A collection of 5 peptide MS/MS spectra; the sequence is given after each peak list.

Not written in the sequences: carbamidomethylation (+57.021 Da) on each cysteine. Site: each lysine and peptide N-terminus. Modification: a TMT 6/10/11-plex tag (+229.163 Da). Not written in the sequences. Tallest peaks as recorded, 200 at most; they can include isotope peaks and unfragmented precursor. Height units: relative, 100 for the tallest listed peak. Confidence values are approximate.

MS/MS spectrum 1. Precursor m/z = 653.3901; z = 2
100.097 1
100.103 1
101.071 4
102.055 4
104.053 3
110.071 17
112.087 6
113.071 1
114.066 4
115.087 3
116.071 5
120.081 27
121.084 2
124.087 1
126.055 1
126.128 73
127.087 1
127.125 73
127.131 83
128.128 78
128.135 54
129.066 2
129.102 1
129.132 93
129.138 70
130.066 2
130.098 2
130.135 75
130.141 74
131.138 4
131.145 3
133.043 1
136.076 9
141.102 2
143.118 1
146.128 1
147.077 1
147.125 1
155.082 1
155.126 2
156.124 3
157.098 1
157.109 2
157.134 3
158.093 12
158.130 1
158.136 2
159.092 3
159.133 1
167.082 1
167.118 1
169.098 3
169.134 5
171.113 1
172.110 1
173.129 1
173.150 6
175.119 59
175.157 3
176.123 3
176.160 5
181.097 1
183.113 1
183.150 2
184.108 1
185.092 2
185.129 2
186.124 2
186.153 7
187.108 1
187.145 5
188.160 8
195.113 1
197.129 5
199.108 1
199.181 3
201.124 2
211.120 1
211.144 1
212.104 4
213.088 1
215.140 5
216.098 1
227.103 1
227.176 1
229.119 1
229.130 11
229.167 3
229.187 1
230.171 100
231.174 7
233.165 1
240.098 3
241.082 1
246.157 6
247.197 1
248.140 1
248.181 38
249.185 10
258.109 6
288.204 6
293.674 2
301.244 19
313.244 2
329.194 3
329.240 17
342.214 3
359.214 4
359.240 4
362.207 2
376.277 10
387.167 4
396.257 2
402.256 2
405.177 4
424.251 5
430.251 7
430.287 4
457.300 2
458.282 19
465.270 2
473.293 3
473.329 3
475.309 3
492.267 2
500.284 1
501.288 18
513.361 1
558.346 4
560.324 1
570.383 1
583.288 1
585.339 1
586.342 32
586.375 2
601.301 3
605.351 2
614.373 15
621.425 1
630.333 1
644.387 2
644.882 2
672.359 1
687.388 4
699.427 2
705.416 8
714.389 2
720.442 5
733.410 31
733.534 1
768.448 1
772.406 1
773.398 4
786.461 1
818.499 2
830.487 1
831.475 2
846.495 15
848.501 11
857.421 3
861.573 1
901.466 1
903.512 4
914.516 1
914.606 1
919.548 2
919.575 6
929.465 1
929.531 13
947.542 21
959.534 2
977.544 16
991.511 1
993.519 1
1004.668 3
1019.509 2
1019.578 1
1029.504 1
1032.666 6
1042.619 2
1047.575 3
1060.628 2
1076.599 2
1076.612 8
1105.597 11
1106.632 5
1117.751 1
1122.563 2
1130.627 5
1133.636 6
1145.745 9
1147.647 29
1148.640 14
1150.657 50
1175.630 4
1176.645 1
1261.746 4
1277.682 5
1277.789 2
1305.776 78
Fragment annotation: 175.12 -> y1, 246.16 -> y2, 359.24 -> y3, 720.44 -> y6, 848.50 -> y7, 977.54 -> y8, 329.24 -> b1, 458.28 -> b2, 586.34 -> b3, 733.41 -> b4, 846.50 -> b5, 947.54 -> b6, 1060.63 -> b7, 157.11 -> y1-H2O, 158.09 -> y1-NH3, 229.13 -> y2-NH3, 342.21 -> y3-NH3, 830.49 -> y7-H2O, 831.48 -> y7-NH3, 959.53 -> y8-H2O, 929.53 -> b6-H2O, 1042.62 -> b7-H2O, 301.24 -> a1, 430.29 -> a2, 558.35 -> a3, 705.42 -> a4, 818.50 -> a5, 919.55 -> a6, 644.39 -> precursor-H2O^2, 644.88 -> precursor-NH3^2, 1305.78 -> precursor, 362.21 -> int FLT, 387.17 -> int EQF-H2O, 405.18 -> int EQF, 101.07 -> immonium Q, 102.06 -> immonium E, 112.09 -> immonium R-NH3, 120.08 -> immonium F, 230.17 -> whole tag, 126.13 -> reporter, 127.13 -> reporter, 127.13 -> reporter, 128.13 -> reporter, 128.14 -> reporter, 129.13 -> reporter, 129.14 -> reporter, 130.14 -> reporter, 130.14 -> reporter, 131.14 -> reporter, 131.15 -> reporter, 121.08 -> immonium F iso1, 176.12 -> y1 iso1, 231.17 -> whole tag iso1
Hits:
- VEQFLTIAR | 0.99
Monoisotopic mass: 1304.7655 Da
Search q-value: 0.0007
From protein: Death-inducer obliterator 1 (DIDO1, Q9BTC0)
Order not fixed by the main ion series: none

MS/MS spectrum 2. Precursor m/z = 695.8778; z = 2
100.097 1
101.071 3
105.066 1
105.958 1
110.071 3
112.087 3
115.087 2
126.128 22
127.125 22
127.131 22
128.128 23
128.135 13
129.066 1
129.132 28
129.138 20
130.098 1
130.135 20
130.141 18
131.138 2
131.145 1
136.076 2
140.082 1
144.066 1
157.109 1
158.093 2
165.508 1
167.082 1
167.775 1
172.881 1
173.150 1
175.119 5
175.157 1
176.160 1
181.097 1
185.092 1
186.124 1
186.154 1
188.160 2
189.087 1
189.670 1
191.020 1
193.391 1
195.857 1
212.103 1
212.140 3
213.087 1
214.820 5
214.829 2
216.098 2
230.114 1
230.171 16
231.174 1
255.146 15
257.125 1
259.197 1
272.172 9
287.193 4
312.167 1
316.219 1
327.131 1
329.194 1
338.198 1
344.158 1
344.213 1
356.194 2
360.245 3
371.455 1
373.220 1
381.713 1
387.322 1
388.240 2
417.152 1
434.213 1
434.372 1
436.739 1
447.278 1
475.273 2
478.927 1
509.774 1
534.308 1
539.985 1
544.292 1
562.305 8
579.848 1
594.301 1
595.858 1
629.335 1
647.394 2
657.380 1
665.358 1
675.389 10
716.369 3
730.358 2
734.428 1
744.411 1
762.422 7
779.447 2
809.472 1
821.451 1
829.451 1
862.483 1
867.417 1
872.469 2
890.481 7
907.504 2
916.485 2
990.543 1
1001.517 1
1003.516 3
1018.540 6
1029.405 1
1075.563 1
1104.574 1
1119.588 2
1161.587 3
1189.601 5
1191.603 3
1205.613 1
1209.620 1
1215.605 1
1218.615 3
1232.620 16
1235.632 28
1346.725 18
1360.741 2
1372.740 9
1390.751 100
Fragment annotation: 175.12 -> y1, 272.17 -> y2, 373.22 -> y3, 629.34 -> y5, 716.37 -> y6, 829.45 -> y7, 916.49 -> y8, 1003.52 -> y9, 1104.57 -> y10, 287.19 -> b1, 388.24 -> b2, 475.27 -> b3, 562.31 -> b4, 675.39 -> b5, 762.42 -> b6, 890.48 -> b7, 1018.54 -> b8, 1119.59 -> b9, 157.11 -> y1-H2O, 158.09 -> y1-NH3, 255.15 -> y2-NH3, 356.19 -> y3-NH3, 544.29 -> b4-H2O, 657.38 -> b5-H2O, 744.41 -> b6-H2O, 872.47 -> b7-H2O, 1001.52 -> b8-NH3, 259.20 -> a1, 360.25 -> a2, 447.28 -> a3, 534.31 -> a4, 647.39 -> a5, 734.43 -> a6, 862.48 -> a7, 990.54 -> a8, 1390.75 -> precursor, 344.16 -> int SQQ, 101.07 -> immonium Q, 112.09 -> immonium R-NH3, 230.17 -> whole tag, 126.13 -> reporter, 127.13 -> reporter, 127.13 -> reporter, 128.13 -> reporter, 128.14 -> reporter, 129.13 -> reporter, 129.14 -> reporter, 130.14 -> reporter, 130.14 -> reporter, 131.14 -> reporter, 131.15 -> reporter, 231.17 -> whole tag iso1
Hits:
- GTSSLSQQTPR | 0.99
Monoisotopic mass: 1389.7415 Da
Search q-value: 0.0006
From protein: TGF-beta-activated kinase 1 and MAP3K7-binding protein 2 (TAB2, Q9NYJ8)
Order not fixed by the main ion series: none

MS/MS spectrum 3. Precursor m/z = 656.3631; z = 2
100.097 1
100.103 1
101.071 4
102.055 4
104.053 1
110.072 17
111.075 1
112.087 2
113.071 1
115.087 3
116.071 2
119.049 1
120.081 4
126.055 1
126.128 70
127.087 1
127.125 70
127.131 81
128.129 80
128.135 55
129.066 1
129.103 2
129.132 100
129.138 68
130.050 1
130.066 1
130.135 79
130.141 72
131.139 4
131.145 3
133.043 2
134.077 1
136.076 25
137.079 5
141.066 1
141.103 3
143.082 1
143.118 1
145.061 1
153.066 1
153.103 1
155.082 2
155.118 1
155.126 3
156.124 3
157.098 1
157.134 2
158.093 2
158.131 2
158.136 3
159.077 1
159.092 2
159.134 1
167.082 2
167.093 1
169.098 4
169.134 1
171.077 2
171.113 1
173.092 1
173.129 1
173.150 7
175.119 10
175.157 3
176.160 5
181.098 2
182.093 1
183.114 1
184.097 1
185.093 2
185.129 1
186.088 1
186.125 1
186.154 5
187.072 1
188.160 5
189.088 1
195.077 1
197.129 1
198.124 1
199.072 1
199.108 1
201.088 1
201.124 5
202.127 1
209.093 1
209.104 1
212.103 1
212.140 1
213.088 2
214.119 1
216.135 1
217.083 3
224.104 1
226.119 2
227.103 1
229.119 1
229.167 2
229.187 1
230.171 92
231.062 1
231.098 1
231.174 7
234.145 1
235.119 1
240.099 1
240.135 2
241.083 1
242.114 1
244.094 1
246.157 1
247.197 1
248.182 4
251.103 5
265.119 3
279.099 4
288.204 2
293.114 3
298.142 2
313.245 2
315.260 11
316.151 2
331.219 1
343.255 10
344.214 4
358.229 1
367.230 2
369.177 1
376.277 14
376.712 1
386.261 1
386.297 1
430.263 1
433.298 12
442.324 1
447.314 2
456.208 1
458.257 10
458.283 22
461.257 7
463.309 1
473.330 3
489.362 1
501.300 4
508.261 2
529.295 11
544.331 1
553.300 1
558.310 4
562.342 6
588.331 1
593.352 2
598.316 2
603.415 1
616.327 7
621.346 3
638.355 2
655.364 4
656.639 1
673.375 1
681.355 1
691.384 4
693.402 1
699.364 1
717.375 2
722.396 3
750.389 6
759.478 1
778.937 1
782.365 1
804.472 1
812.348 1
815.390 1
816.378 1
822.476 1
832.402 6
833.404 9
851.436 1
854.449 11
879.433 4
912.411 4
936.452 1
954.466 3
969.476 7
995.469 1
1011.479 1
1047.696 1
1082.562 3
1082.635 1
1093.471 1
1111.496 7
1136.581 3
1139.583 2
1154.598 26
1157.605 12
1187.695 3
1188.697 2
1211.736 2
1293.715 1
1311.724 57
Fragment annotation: 376.28 -> y1, 433.30 -> y2, 562.34 -> y3, 691.38 -> y4, 854.45 -> y5, 969.48 -> y6, 343.26 -> b1, 458.28 -> b2, 621.35 -> b3, 750.39 -> b4, 879.43 -> b5, 936.45 -> b6, 544.33 -> y3-H2O, 673.38 -> y4-H2O, 315.26 -> a1, 593.35 -> a3, 722.40 -> a4, 851.44 -> a5, 1311.72 -> precursor, 102.06 -> immonium E, 136.08 -> immonium Y, 230.17 -> whole tag, 126.13 -> reporter, 127.13 -> reporter, 127.13 -> reporter, 128.13 -> reporter, 128.14 -> reporter, 129.13 -> reporter, 129.14 -> reporter, 130.14 -> reporter, 130.14 -> reporter, 131.14 -> reporter, 131.15 -> reporter, 137.08 -> immonium Y iso1, 231.17 -> whole tag iso1
Hits:
- IDYEEGK | 0.99
Monoisotopic mass: 1310.7124 Da
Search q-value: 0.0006
Order not fixed by the main ion series: none

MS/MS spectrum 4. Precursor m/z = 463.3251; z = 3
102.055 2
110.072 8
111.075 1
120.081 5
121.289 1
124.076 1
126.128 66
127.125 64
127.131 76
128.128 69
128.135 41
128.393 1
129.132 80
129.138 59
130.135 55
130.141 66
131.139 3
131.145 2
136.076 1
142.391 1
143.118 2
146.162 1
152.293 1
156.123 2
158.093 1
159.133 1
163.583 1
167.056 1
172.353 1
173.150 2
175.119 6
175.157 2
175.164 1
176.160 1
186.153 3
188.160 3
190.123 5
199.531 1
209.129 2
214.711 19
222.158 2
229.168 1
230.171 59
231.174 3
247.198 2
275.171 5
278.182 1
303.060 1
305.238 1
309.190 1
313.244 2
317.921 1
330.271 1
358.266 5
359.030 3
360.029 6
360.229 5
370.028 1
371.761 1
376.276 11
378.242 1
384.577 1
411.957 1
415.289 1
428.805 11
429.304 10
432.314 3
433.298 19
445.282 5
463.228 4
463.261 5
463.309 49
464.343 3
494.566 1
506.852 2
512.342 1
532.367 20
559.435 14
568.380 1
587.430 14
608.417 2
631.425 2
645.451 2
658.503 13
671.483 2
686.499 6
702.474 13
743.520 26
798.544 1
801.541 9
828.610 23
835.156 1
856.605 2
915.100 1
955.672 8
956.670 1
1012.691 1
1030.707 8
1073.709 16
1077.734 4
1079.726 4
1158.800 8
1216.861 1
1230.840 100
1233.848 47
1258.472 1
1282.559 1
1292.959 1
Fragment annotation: 376.28 -> y1, 433.30 -> y2, 532.37 -> y3, 645.45 -> y4, 702.47 -> y5, 801.54 -> y6, 587.43 -> b1, 686.50 -> b2, 743.52 -> b3, 856.61 -> b4, 428.81 -> b4^2, 955.67 -> b5, 1012.69 -> b6, 506.85 -> b6^2, 358.27 -> y1-H2O, 415.29 -> y2-H2O, 559.44 -> a1, 658.50 -> a2, 828.61 -> a4, 230.17 -> whole tag, 126.13 -> reporter, 127.13 -> reporter, 127.13 -> reporter, 128.13 -> reporter, 128.14 -> reporter, 129.13 -> reporter, 129.14 -> reporter, 130.14 -> reporter, 130.14 -> reporter, 131.14 -> reporter, 131.15 -> reporter, 231.17 -> whole tag iso1, 429.30 -> b4^2 iso1, 956.67 -> b5 iso1
Hits:
- KVGIVGK | 0.99
Monoisotopic mass: 1386.9531 Da
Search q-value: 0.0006
From protein: Large ribosomal subunit protein eL43 (RPL37A, P61513)
Order not fixed by the main ion series: none

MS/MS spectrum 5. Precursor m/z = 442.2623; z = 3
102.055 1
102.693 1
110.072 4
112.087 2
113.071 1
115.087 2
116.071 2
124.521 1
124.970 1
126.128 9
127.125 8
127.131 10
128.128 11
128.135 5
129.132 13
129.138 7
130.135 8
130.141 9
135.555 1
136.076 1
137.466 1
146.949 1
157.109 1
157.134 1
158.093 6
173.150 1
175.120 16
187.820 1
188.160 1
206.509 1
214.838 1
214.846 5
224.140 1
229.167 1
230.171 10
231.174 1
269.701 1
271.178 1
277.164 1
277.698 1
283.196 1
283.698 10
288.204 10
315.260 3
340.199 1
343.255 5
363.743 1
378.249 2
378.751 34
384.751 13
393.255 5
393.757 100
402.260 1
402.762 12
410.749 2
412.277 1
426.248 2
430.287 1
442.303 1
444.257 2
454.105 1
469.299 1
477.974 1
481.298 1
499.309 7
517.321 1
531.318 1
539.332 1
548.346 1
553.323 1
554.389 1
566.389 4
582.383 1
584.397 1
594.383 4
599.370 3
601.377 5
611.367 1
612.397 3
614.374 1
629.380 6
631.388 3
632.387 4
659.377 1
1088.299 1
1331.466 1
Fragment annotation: 175.12 -> y1, 288.20 -> y2, 553.32 -> y4, 277.16 -> y4^2, 426.25 -> y7^2, 343.26 -> b1, 531.32 -> b3, 659.38 -> b4, 157.11 -> y1-H2O, 158.09 -> y1-NH3, 271.18 -> y2-NH3, 315.26 -> a1, 110.07 -> immonium H, 112.09 -> immonium R-NH3, 230.17 -> whole tag, 126.13 -> reporter, 127.13 -> reporter, 127.13 -> reporter, 128.13 -> reporter, 128.14 -> reporter, 129.13 -> reporter, 129.14 -> reporter, 130.14 -> reporter, 130.14 -> reporter, 231.17 -> whole tag iso1
Hits:
- LMGQIHQLR | 0.98
Monoisotopic mass: 1323.7648 Da
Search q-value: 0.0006
From protein: Golgin subfamily A member 5 (GOLGA5, Q8TBA6)
Order not fixed by the main ion series: H6-Q7

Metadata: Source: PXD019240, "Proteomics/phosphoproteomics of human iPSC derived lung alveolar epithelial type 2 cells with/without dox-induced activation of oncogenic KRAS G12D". The material is from Homo sapiens. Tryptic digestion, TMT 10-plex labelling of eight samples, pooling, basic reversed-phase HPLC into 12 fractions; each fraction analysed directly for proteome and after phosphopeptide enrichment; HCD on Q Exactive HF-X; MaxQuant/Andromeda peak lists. Protease for the digest: trypsin. Acquisition was done on Q Exactive HF-X. Fragment peaks have been charge-reduced to 1+ wherever their charge could be determined.